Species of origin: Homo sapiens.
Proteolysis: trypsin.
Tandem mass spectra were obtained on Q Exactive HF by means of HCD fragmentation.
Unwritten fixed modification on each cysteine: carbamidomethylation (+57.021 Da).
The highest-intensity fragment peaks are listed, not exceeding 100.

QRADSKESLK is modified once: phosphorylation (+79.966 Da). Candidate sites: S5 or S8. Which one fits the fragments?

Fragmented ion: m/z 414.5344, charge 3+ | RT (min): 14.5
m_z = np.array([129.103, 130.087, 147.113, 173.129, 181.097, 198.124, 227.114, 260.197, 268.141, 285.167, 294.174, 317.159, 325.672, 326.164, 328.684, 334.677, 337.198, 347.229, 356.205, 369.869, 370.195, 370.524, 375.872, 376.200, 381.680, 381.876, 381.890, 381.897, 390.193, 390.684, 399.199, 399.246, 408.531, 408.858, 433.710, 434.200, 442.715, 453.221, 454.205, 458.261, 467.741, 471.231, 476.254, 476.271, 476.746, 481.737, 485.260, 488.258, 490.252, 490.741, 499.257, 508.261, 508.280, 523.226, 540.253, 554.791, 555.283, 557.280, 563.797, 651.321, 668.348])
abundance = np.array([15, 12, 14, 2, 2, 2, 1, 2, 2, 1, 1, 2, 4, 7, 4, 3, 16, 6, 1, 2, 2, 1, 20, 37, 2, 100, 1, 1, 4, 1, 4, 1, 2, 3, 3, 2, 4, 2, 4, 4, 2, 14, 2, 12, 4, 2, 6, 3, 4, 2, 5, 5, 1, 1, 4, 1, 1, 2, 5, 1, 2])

The modified residue is S5: QRADS[Phospho]KESLK. S5 fits y3 at 347.229 and y4 at 476.271; the alternative, S8, fails to.

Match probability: 99%
What each peak is: 147.11 -> y1, 260.20 -> y2, 347.23 -> y3, 476.27 -> y4, 285.17 -> b2, 356.21 -> b3, 471.23 -> b4, 129.10 -> y1-H2O, 130.09 -> y1-NH3, 458.26 -> y4-H2O, 294.17 -> y5-NH3²⁺, 337.20 -> y6-H3PO4²⁺, 508.28 -> y9-H3PO4²⁺, 268.14 -> b2-NH3, 453.22 -> b4-H2O, 454.21 -> b4-NH3, 227.11 -> b4-H2O²⁺, 540.25 -> b5-H3PO4, 668.35 -> b6-H3PO4, 334.68 -> b6-H3PO4²⁺, 399.20 -> b7-H3PO4²⁺, 442.72 -> b8-H3PO4²⁺, 499.26 -> b9-H3PO4²⁺, 381.88 -> p-H3PO4³⁺, 408.53 -> p-H2O³⁺, 408.86 -> p-NH3³⁺